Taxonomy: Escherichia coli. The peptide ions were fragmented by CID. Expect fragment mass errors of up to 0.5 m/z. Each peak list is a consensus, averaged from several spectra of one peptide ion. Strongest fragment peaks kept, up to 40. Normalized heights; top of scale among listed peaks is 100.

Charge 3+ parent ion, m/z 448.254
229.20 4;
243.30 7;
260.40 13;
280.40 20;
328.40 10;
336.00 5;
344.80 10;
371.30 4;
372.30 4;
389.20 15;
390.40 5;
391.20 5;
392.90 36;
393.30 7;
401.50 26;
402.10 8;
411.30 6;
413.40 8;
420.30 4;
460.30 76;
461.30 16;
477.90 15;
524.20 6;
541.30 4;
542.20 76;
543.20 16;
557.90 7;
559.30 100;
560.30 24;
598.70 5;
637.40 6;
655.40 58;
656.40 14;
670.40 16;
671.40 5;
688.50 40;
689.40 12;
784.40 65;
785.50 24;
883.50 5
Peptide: VEALEIEVAELK (0.99)
Molecular formula: C60H103N13O21
Calculated monoisotopic mass: 1341.7391 Da
Taxon: Escherichia coli
Order taken from the database: V1-E2, A3-L4, L11-K12
Annotated peaks: b2 = 229.20; y2 = 260.40; y5++ = 280.40; b6++ = 328.40; y6++ = 344.80; y3-H2O = 371.30; y3-NH3 = 372.30; y3 = 389.20; y3 13C = 390.40; b7++ = 392.90; y7++ = 401.50; b4 = 413.40; y4 = 460.30; y4 13C = 461.30; b9++ = 477.90; b5-H2O = 524.20; y5-H2O = 541.30; b5 or b10++ = 542.20; y10++ = 557.90; y5 = 559.30; y5 13C = 560.30; b6-H2O = 637.40; b6 = 655.40; b6 13C = 656.40; y6-H2O = 670.40; y6 = 688.50; y6 13C = 689.40; b7 = 784.40; b7 13C = 785.50; b8 = 883.50